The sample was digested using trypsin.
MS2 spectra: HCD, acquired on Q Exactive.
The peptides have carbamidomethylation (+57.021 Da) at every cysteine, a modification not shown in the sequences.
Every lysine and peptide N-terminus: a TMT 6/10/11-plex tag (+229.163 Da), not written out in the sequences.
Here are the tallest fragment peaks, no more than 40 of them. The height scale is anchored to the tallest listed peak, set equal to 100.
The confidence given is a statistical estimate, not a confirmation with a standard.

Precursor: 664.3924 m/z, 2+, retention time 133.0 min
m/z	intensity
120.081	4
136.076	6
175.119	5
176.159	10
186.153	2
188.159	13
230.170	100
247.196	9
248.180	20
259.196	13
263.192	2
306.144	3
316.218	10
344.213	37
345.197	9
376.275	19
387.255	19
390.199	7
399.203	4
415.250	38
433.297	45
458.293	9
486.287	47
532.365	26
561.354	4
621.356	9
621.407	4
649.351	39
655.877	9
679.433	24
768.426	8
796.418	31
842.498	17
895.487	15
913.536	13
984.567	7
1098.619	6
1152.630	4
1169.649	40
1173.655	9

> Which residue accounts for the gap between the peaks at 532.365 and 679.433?
The gap amounts to 147.068; the matching residue is phenylalanine (F) at residue mass 147.068.

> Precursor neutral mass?
A neutral mass of 1326.770 Da follows from (m/z − 1.00728) × 2.

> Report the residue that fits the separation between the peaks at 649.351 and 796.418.
It works out to 147.067, which fits phenylalanine (F) (residue mass 147.068).

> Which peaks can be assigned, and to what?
{"y1": 376.275, "y2": 433.297, "y3": 532.365, "y4": 679.433, "y5": 842.498, "y6": 913.536, "y7": 984.567, "b1": 344.213, "b2": 415.250, "b3": 486.287, "b4": 649.351, "b5": 796.418, "b6": 895.487, "a1": 316.218, "a2": 387.255, "a3": 458.293, "a4": 621.356, "a5": 768.426, "p-NH3(2+)": 655.877, "internal-AAY": 306.144, "imm(F)": 120.081, "imm(Y)": 136.076, "whole tag": 230.170}

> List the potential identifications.
NAAYFVGK
Match confidence: 99%